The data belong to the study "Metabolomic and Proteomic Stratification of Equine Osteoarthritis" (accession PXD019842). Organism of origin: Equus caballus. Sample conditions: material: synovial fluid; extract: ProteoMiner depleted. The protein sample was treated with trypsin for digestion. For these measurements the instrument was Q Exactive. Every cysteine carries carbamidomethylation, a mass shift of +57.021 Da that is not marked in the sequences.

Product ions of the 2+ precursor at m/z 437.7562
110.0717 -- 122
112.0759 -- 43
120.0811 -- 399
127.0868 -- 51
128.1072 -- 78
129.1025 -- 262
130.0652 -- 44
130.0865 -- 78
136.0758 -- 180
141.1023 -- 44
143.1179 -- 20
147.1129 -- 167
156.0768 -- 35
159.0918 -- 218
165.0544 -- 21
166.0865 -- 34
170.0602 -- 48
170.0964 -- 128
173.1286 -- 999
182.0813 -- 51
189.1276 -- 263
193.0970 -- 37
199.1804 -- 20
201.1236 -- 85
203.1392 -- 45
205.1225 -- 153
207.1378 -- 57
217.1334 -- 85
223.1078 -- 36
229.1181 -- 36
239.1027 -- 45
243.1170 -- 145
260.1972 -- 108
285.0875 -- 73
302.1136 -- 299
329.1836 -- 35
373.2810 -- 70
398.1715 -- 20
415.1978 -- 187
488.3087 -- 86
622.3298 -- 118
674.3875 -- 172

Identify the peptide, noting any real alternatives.
SLWDLLK (high, 99%)

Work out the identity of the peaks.
  129.1025 y1-H2O
  130.0865 y1-NH3
  147.1129 y1
  159.0918 immonium W
  173.1286 a2
  201.1236 b2
  260.1972 y2
  329.1836 y5-NH3(2+)
  373.2810 y3
  415.1978 internal LWD
  488.3087 y4
  674.3875 y5

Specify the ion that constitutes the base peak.
m/z 173.1286, ion a2, the first 2 residues (SL), charge 1+, minus CO.

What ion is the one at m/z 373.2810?
The annotation at m/z 373.2810 is y3, which stands for the last 3 residues (LLK), charge 1+.

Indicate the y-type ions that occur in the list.
y1, y2, y3, y4 and y5.

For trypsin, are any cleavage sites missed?
The peptide contains none.